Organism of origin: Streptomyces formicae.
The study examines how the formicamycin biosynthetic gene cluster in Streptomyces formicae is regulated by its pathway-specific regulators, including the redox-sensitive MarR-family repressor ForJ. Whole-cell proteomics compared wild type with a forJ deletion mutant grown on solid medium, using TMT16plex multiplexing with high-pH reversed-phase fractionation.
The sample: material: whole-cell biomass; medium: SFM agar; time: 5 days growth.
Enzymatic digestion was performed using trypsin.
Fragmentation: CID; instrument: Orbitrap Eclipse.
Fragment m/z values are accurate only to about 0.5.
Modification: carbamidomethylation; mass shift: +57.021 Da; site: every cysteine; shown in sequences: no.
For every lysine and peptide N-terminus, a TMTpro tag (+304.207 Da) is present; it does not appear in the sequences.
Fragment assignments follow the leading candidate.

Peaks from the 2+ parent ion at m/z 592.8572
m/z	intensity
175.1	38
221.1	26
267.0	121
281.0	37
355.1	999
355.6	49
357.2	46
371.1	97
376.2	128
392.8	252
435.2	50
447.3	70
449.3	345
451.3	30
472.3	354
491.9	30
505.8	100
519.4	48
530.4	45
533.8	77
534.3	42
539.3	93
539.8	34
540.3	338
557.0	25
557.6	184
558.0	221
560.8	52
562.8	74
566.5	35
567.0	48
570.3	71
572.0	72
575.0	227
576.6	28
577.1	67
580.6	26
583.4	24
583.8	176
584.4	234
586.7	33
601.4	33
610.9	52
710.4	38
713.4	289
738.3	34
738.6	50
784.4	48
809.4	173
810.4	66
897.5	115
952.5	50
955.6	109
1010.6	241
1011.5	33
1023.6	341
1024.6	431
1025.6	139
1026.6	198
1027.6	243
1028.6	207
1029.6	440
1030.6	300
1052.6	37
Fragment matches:
175.1,y1
472.3,y4
601.4,y5
809.4,y7
376.2,b1
447.3,b2
584.4,b3
713.4,b4
784.4,b5
392.8,b5^2+
897.5,b6
449.3,b6^2+
1010.6,b7
505.8,b7^2+
583.4,y5-18
566.5,b3-18
583.8,precursor-18^2+
810.4,y7 13C
1011.5,b7 13C
Best hit: AAHEALIR, probability 99%
PTMs: only the fixed ones
Molecular formula: C46[13C]7H90N14[15N]2O14
Mass error: +0.0 ppm
Explained intensity: 32%
Backbone bonds with an ion: 7 of 7
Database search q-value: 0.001
Taxon: Streptomyces formicae
Observed mass: 1183.700 Da
Residues the ladder does not order: none